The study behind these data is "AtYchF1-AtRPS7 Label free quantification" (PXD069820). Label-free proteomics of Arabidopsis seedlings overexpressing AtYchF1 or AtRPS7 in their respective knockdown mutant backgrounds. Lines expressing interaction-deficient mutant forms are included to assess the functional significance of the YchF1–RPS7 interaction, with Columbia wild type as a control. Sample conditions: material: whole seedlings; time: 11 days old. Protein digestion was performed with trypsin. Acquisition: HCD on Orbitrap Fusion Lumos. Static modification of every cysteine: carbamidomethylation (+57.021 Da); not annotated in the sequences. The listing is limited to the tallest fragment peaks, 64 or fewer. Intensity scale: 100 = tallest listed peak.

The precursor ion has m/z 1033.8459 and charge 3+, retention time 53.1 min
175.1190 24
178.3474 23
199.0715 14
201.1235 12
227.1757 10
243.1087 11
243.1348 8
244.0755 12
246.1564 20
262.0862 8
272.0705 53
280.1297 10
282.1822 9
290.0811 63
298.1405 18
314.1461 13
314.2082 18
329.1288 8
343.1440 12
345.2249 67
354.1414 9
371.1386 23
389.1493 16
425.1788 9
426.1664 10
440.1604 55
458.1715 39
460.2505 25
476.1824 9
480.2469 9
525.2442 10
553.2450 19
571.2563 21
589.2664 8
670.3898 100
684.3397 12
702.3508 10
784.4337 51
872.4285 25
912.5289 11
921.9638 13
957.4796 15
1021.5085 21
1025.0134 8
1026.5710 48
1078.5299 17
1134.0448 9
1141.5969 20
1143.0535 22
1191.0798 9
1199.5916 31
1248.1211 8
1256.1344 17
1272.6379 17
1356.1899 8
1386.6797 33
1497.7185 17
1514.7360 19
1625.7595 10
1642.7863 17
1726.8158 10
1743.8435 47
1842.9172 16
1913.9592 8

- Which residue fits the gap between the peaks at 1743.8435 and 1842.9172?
  The residue matching the gap of 99.0737 is valine (V), residue mass 99.0684.

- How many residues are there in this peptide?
  Peptide length = 28 residues.

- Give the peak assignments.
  {"175.1190": "y(1)+ +R", "246.1564": "y(2)+ +A", "345.2249": "y(3)+ +V", "460.2505": "y(4)+ +D", "670.3898": "y(6)+ +PI", "784.4337": "y(7)+ +N", "912.5289": "y(8)+ +K", "1026.5710": "y(9)+ +N", "1141.5969": "y(10)+ +D", "1272.6379": "y(11)+ +M", "1386.6797": "y(12)+ +N", "1514.7360": "y(13)+ +Q", "1642.7863": "y(14)+ +Q", "1743.8435": "y(15)+ +T", "872.4285": "y(15)++", "1842.9172": "y(16)+ +V", "921.9638": "y(16)++", "1913.9592": "y(17)+ +A", "957.4796": "y(17)++", "1021.5085": "y(19)++ +GA", "1078.5299": "y(20)++ +N", "1143.0535": "y(21)++ +E", "1199.5916": "y(22)++ +L", "1256.1344": "y(23)++ +L", "1356.1899": "y(25)++ +SL", "290.0811": "b(2)+ +EC", "389.1493": "b(3)+ +V", "476.1824": "b(4)+ +S", "589.2664": "b(5)+ +L", "702.3508": "b(6)+ +L", "1497.7185": "y(13)-NH3+", "1625.7595": "y(14)-NH3+", "1726.8158": "y(15)-NH3+", "1134.0448": "y(21)-H2O++", "1191.0798": "y(22)-NH3++", "272.0705": "b(2)-H2O+", "371.1386": "b(3)-H2O+", "458.1715": "b(4)-H2O+", "571.2563": "b(5)-H2O+", "684.3397": "b(6)-H2O+", "262.0862": "a(2)+", "201.1235": "internal SL", "227.1757": "internal LL", "243.1087": "internal QN", "243.1348": "internal LE", "314.1461": "internal NGAA", "314.2082": "internal SLL"}

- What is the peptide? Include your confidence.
  ECVSLLLENGAAVTQQNMDNKNPIDVAR (high)

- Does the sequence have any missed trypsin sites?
  The enzyme failed to cut after K21, giving a count of 1.

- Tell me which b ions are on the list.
  b2, b3, b4, b5 and b6.

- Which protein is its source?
  Ankyrin repeat domain-containing protein 2B (AKR2B, Q29Q26), residues 300 to 327 (not unique: other genes encoding it, 1).